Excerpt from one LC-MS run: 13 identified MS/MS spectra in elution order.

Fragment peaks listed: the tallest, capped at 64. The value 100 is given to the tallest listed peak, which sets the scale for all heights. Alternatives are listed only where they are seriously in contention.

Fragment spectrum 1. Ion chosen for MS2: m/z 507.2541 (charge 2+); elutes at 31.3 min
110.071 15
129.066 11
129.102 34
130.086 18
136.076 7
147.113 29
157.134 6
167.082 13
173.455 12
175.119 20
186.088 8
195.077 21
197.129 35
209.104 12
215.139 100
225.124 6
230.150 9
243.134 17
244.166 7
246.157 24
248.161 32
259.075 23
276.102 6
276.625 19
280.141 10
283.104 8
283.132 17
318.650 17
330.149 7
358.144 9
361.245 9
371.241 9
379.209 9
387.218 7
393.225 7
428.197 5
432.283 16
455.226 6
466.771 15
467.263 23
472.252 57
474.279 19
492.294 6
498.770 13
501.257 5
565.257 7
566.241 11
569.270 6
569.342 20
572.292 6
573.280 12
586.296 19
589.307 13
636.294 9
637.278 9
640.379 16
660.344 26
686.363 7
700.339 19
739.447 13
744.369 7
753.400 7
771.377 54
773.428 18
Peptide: EIANNPEAR
ID confidence: secure
Residues the ladder does not order: E1-I2, P6-E7
Peak annotations:
y1 175.119
a2 215.139
b2-H2O 225.124
b2 243.134
y2 246.157
y4-NH3 455.226
y4 472.252
y5-NH3 569.270
y5 586.296
y6 700.339
y7 771.377
Likely interfering peptide: QM[+15.9949]VAHALTK (2+, m/z 507.77): y1 147.113, y2 248.161, b2 276.102, y3 361.245, y4 432.283, y5 569.342, y6 640.379, y7 739.447

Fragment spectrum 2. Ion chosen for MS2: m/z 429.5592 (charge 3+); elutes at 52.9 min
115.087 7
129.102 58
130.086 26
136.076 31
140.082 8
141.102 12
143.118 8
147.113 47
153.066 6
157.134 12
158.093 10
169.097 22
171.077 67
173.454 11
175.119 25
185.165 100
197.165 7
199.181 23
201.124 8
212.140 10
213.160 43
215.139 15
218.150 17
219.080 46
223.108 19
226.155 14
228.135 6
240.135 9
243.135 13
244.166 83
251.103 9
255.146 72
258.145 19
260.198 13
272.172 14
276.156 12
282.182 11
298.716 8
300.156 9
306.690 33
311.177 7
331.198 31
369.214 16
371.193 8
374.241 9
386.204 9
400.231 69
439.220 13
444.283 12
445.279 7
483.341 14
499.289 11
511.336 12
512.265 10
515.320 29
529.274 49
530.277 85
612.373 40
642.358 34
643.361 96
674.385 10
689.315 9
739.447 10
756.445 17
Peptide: KQELVSYYEK
ID confidence: probable
Residues the ladder does not order: K1-E3, S6-Y7
Peak annotations:
y1-H2O 129.102
y1-NH3 130.086
immonium Y 136.076
y1 147.113
b2-NH3 240.135
y2-H2O 258.145
y2 276.156
b3 386.204
y3 439.220
b4 499.289
y5 689.315

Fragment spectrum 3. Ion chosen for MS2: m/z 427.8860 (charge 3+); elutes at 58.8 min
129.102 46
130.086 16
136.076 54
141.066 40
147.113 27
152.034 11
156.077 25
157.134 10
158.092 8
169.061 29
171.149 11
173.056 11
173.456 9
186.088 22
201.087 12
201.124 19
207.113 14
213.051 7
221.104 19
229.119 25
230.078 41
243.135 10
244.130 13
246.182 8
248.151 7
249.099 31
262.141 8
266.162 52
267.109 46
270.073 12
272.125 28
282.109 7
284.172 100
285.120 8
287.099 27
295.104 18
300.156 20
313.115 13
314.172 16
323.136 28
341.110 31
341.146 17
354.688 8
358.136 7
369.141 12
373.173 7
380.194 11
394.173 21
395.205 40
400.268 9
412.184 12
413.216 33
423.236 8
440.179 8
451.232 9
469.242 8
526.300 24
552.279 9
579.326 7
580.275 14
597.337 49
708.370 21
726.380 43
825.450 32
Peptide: ANDGVVEAIEHK
ID confidence: secure
Residues the ladder does not order: A1-N2, D3-G4
Peak annotations:
y1-H2O 129.102
y1-NH3 130.086
y1 147.113
a2 158.092
b2-NH3 169.061
b2 186.088
y3++ 207.113
y2-H2O 266.162
int(DGV) 272.125
y2 284.172
int(NDG) 287.099
int(VEA) 300.156
int(EAI) 314.172
b4-NH3 341.110
y6-H2O++ 354.688
b4 358.136
int(IEH) 380.194
y3-H2O 395.205
y3 413.216
b5-NH3 440.179
int(AIEH) 451.232
y4 526.300
y5-H2O 579.326
y5 597.337
y6-H2O 708.370
y6 726.380
y7 825.450

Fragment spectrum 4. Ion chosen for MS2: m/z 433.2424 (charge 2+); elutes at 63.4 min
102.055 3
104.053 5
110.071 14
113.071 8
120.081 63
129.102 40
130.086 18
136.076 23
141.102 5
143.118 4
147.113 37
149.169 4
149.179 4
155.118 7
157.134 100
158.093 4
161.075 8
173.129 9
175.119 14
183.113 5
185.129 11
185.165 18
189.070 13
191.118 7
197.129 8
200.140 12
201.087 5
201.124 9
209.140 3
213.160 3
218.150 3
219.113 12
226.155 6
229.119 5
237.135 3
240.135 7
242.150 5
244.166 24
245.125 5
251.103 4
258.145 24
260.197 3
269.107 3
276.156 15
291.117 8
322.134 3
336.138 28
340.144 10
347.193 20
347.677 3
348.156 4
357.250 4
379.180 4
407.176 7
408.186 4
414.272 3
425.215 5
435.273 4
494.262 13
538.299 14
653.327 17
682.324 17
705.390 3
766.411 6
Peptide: VLDLYSR
ID confidence: probable
Residues the ladder does not order: Y5-S6
Peak annotations:
immonium Y 136.076
y1-NH3 158.093
y1 175.119
a2 185.165
b2 213.160
y2-NH3 245.125
y3-NH3 408.186
y3 425.215
y4 538.299
y5 653.327
y6 766.411

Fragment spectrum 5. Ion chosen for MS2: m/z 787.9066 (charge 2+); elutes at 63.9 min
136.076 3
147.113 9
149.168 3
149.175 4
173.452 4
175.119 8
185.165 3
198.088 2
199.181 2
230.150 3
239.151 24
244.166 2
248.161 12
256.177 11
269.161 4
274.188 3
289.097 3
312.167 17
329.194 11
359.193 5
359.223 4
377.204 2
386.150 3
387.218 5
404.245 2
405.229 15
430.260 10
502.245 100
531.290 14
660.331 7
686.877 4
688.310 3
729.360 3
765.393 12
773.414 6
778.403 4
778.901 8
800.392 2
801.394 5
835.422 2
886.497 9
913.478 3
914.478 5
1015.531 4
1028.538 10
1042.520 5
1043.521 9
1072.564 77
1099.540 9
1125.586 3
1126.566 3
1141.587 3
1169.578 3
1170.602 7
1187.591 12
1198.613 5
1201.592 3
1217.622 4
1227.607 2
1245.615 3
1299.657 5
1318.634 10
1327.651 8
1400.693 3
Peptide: SDVENRVIEGVETK
ID confidence: probable
Residues the ladder does not order: S1-D2, V3-V7
Peak annotations:
y1 147.113
y2-H2O 230.150
y2 248.161
y3-H2O 359.193
y3 377.204
y12++ 686.877
p-H2O++ 778.901
b7 800.392
b8 913.478
b9 1042.520
b10 1099.540
b11 1198.613
a12 1299.657
b12 1327.651

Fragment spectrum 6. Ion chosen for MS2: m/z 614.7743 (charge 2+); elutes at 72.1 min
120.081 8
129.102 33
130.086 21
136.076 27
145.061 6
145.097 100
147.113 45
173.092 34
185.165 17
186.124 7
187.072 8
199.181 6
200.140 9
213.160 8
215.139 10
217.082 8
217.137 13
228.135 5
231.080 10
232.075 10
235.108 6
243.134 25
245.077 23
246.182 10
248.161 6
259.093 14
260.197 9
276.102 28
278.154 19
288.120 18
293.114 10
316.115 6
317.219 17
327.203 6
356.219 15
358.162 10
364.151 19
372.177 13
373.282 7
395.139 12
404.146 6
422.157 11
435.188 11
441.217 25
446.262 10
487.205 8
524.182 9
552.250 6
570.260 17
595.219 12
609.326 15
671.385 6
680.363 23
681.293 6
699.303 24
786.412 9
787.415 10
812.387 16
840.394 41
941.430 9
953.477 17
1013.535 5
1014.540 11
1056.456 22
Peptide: TADEIEEYMK
ID confidence: secure
Residues the ladder does not order: T1-A2
Peak annotations:
y1-H2O 129.102
y1-NH3 130.086
immonium Y 136.076
a2 145.097
y1 147.113
b2 173.092
y2 278.154
b3 288.120
int(ADE) 316.115
int(DEI) 358.162
int(EIE) 372.177
int(EEY-H2O) 404.146
int(EEY) 422.157
y3 441.217
int(DEIE) 487.205
y4-H2O 552.250
y4 570.260
y5-H2O 681.293
y5 699.303
y6 812.387
y7 941.430
y8 1056.456
Likely interfering peptide: SGMLC[+57.0215]AYEAVK (2+, m/z 614.79): b2 145.061, y2 246.182, b3 276.102, y3 317.219, y4 446.262, y5 609.326, y6 680.363, y7 840.394, y8 953.477

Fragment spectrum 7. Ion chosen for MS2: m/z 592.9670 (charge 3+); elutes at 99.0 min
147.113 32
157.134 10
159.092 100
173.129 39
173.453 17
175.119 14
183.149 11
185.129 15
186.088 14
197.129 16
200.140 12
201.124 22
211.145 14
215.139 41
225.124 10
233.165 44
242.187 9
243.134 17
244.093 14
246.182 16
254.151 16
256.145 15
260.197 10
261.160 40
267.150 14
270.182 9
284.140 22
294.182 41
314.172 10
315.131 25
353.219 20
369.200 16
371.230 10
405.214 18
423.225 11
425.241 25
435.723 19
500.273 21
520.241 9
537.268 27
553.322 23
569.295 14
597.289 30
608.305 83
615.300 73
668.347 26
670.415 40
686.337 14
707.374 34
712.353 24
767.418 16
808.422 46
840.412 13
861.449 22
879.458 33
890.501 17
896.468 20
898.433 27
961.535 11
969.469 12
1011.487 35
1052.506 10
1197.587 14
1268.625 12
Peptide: KLEEDPWATVANEFK
ID confidence: secure
Residues the ladder does not order: K1-L2
Peak annotations:
y1 147.113
immonium W 159.092
int(TV-CO) 173.129
int(AN) 186.088
int(TV) 201.124
int(LE-CO) 215.139
int(LE-H2O) 225.124
b2 242.187
int(LE) 243.134
int(NE) 244.093
int(PW-CO) 256.145
int(PW) 284.140
y2 294.182
int(ANE) 315.131
b3-H2O 353.219
b3 371.230
y3-H2O 405.214
y3 423.225
b4 500.273
y4-NH3 520.241
y4 537.268
b5-H2O 597.289
y5 608.305
b5 615.300
y6 707.374
b6 712.353
y7 808.422
y8-H2O 861.449
y8 879.458
b7 898.433
b8 969.469
b9-H2O 1052.506

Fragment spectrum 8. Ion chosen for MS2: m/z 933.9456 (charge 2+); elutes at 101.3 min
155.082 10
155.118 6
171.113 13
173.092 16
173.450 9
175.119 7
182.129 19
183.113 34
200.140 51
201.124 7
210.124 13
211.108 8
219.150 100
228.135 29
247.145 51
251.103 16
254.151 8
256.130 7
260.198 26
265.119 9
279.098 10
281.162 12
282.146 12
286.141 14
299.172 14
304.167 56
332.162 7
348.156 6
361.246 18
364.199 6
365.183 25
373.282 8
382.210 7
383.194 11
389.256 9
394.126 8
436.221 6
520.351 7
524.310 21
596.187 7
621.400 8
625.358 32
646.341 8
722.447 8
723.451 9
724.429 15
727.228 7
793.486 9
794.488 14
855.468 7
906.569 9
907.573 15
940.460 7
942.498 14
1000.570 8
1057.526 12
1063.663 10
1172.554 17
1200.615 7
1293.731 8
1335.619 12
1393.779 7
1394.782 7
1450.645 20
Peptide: FVGIDYDDSMVTYTLK
ID confidence: secure
Residues the ladder does not order: F1-V2, L15-K16
Peak annotations:
int(GI) 171.113
int(VT-H2O) 183.113
int(VT) 201.124
a2 219.150
b2 247.145
int(DY-CO) 251.103
y2 260.198
int(TY) 265.119
int(DY) 279.098
int(GID) 286.141
b3 304.167
int(MVT) 332.162
y3 361.246
int(DYD) 394.126
y4 524.310
y5 625.358
y6 724.429
y7 855.468
y8 942.498
y9 1057.526
y10 1172.554
y11 1335.619
y12 1450.645

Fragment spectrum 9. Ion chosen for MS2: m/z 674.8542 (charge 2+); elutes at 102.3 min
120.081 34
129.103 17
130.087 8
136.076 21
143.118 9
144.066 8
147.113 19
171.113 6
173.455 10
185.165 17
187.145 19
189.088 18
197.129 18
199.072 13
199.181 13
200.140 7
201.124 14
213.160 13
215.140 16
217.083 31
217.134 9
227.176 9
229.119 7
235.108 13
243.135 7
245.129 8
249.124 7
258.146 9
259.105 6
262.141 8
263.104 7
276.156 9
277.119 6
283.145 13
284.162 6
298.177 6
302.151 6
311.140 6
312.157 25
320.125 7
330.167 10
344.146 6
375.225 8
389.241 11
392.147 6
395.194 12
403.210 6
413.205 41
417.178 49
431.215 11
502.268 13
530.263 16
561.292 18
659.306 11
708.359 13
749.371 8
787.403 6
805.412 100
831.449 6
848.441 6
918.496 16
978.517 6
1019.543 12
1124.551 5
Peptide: DTLTLPFGDIEK
ID confidence: secure
Residues the ladder does not order: D1-T2, G8-D9
Peak annotations:
immonium F 120.081
y1-H2O 129.103
y1-NH3 130.087
y1 147.113
int(TL-CO) 187.145
a2 189.088
int(TL-H2O) 197.129
b2-H2O 199.072
int(DI-CO) 201.124
int(TL) 215.140
b2 217.083
int(PF-CO) 217.134
int(DI) 229.119
int(IE) 243.135
int(PF) 245.129
y2-H2O 258.146
y2 276.156
int(PFG) 302.151
b3-H2O 312.157
int(FGD) 320.125
b3 330.167
y3 389.241
y7++ 403.210
b4-H2O 413.205
int(PFGD) 417.178
b4 431.215
int(PFGDI) 530.263
y5 561.292
int(PFGDIE) 659.306
y6 708.359
y7-H2O 787.403
y7 805.412
y8 918.496
y9 1019.543
Likely interfering peptide: GSNLFEDVIIDK (2+, m/z 675.35): b3 259.105, y2 262.141, y3 375.225, y7 831.449, y8 978.517

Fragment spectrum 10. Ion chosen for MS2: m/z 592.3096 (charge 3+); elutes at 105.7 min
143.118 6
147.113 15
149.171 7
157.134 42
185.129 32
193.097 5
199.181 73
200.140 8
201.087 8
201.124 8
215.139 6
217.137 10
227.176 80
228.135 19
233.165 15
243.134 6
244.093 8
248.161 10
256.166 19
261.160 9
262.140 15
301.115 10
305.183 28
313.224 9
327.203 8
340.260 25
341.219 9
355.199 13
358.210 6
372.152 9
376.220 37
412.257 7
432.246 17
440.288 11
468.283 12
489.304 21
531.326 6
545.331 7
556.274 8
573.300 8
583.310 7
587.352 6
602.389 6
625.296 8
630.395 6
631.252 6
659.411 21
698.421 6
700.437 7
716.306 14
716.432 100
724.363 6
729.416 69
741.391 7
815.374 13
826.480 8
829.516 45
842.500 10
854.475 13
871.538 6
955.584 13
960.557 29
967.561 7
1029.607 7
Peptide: ALAAGGDC[+57.0215]VMLGGLLAGTK
ID confidence: secure
Residues the ladder does not order: A1-L2, G5-D7
Peak annotations:
y1 147.113
a2 157.134
b2 185.129
int(LL-CO) 199.181
int(LL) 227.176
int(LGG) 228.135
y2 248.161
b3 256.166
int(AGGD) 301.115
y3 305.183
b4 327.203
int(LGGL) 341.219
y4-H2O 358.210
y4 376.220
y5 489.304
b7 556.274
y6 602.389
y7 659.411
y8-H2O 698.421
b8 716.306
y8 716.432
b9 815.374
y9 829.516
y10 960.557

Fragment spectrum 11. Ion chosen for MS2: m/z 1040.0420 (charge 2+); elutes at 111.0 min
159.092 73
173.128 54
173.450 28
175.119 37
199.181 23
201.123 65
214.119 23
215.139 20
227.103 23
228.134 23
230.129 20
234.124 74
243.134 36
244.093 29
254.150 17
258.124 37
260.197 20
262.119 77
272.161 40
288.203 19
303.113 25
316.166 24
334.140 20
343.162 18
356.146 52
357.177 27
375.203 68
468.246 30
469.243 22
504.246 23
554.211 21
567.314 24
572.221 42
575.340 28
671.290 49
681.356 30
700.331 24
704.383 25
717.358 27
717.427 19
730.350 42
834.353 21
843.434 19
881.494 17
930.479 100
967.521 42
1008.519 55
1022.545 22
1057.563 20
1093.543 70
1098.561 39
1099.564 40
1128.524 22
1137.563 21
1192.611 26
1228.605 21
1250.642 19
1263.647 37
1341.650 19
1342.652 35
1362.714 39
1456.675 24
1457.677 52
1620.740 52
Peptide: NFIENVVAVYPEESEVLK
ID confidence: secure
Residues the ladder does not order: N1-F2, N5-V6, P11-E12, S14-V16, L17-K18
Peak annotations:
a2 234.124
y2 260.197
b2 262.119
int(ENV) 343.162
int(PEE) 356.146
int(IEN) 357.177
b3 375.203
b4 504.246
int(PEESE) 572.221
y5 575.340
int(PEESEV) 671.290
b6-NH3 700.331
y6 704.383
b6 717.358
y8 930.479
y9 1093.543
y10 1192.611
y11 1263.647
y12 1362.714
Likely interfering peptide: TVAWYDNEMSYTSQLIR (2+, m/z 1038.99): y1 175.119, b2 201.123, b3 272.161, y2 288.203, y6 717.427, y8 967.521, y9 1098.561, y11 1341.650, y12 1456.675

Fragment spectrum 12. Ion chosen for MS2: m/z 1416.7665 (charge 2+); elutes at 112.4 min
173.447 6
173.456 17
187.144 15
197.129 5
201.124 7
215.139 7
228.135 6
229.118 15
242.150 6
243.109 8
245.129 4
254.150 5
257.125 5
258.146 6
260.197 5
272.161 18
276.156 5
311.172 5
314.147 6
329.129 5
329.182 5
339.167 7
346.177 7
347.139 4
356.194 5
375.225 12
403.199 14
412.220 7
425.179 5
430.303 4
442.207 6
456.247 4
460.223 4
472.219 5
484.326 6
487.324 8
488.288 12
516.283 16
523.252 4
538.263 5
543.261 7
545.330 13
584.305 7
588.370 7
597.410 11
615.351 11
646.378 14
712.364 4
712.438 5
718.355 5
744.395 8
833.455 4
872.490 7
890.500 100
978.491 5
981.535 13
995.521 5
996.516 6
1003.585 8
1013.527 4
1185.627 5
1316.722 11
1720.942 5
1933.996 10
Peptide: VELNQQTSLVYLQGQQIPFTGIVEK
ID confidence: secure
Residues the ladder does not order: V1-E2, L3-N4, T7-L9, Y11-Q13, G14-Q16, P18-F19, G21-I22, E24-K25
Peak annotations:
a2 201.124
int(LN) 228.135
b2 229.118
int(LQ) 242.150
int(NQ) 243.109
int(PF) 245.129
int(TGI-H2O) 254.150
int(QQ) 257.125
y2-H2O 258.146
int(TGI) 272.161
y2 276.156
int(QGQ) 314.147
int(PFT) 346.177
int(LNQ) 356.194
y3 375.225
int(PFTG) 403.199
int(QGQQ) 442.207
b4 456.247
int(NQQT) 472.219
int(PFTGI) 516.283
y5 545.330
b5 584.305
int(PFTGIV) 615.351
y6 646.378
b6 712.364
y8-H2O 872.490
y8 890.500
b9-H2O 995.521
y9 1003.585
b9 1013.527
y12 1316.722
y15 1720.942

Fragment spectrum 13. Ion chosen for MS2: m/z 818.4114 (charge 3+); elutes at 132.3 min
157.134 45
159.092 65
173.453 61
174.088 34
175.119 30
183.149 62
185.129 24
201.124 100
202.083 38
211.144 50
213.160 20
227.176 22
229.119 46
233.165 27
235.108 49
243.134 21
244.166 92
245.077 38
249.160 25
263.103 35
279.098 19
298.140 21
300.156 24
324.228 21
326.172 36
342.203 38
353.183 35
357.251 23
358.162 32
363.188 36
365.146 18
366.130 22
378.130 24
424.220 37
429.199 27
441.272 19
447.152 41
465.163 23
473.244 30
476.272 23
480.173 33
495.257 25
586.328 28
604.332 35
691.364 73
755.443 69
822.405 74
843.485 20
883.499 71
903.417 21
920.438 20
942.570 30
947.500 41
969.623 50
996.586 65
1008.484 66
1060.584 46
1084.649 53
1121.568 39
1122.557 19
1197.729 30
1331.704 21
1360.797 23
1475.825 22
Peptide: YLENTVAEMAPILWMSGALSEK
ID confidence: probable
Residues the ladder does not order: Y1-E8, M9-A10, P11-I12, G17-A18, S20-K22
Peak annotations:
immonium W 159.092
a2 249.160
int(VAE) 300.156
int(PIL) 324.228
y3 363.188
y4 476.272
y6 604.332
y7 691.364
y8 822.405
b8-NH3 903.417
b8 920.438
y9 1008.484
y10 1121.568
y12 1331.704

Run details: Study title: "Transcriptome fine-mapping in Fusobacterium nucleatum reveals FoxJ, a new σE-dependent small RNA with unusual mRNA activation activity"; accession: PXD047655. In terms of species, the sample is from Fusobacterium nucleatum subsp. nucleatum ATCC 23726. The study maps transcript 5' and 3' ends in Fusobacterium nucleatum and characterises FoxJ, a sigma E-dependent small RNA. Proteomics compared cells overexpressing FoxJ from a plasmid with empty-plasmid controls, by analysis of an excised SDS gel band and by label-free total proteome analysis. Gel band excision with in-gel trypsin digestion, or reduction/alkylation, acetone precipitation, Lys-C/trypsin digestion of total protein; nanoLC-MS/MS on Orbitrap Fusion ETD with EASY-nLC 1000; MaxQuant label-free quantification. Recorded for this sample: strain: ATCC 23726; material: cells; genome: NZ_CP028109.1. Digestion was done with trypsin. For these measurements the instrument was Orbitrap Fusion and fragmentation was done by HCD.